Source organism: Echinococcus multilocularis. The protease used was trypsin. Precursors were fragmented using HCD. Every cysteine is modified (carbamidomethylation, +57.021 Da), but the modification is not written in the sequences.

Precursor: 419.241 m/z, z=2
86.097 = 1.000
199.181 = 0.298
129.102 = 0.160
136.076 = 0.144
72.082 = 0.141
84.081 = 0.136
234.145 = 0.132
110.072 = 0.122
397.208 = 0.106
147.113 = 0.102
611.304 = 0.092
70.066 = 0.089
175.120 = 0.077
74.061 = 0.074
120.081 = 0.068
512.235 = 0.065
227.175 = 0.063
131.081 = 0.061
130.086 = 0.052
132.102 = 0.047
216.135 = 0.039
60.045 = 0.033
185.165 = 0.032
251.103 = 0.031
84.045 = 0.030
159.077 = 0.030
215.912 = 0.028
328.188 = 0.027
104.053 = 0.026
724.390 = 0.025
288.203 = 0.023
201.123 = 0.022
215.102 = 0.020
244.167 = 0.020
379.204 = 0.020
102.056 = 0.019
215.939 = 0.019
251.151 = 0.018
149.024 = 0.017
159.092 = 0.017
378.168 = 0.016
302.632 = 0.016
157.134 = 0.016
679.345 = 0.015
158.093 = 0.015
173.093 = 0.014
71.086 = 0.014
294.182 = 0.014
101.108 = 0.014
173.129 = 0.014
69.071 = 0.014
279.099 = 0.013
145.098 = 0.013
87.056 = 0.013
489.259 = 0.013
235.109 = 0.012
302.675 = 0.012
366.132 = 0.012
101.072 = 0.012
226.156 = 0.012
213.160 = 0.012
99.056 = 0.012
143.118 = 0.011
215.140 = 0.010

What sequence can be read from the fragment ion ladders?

The precursor ion at m/z 419.241 carries charge 2+, so its neutral mass is 836.467 Da.

y ions, from the C-terminus, starting at water plus a proton (19.018):
y1 147.113: +128.095 = K
y2 234.145: +87.032 = S
y3 397.208: +163.063 = Y
y4 512.235: +115.027 = D
y5 611.304: +99.069 = V
y6 724.390: +113.086 = L/I
Final y -> MH+: 113.08 = L/I

So the match is LLVDYSK, and its mass works out to 836.464 Da. The mass differences alone cannot distinguish L from I.

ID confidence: 99%
Assigned peaks:
86.10 → immonium L/I
199.18 → a2
129.10 → y1-H2O
136.08 → immonium Y
72.08 → immonium V
84.08 → immonium K-NH3
234.15 → y2
397.21 → y3
147.11 → y1
611.30 → y5
512.24 → y4
227.18 → b2
130.09 → y1-NH3
216.14 → y2-H2O
60.05 → immonium S
185.17 → LV-CO internal
251.10 → YS internal
328.19 → LVD internal
724.39 → y6
215.10 → VD internal
378.17 → VDY internal
101.11 → immonium K
279.10 → DY internal
366.13 → DYS internal
213.16 → LV internal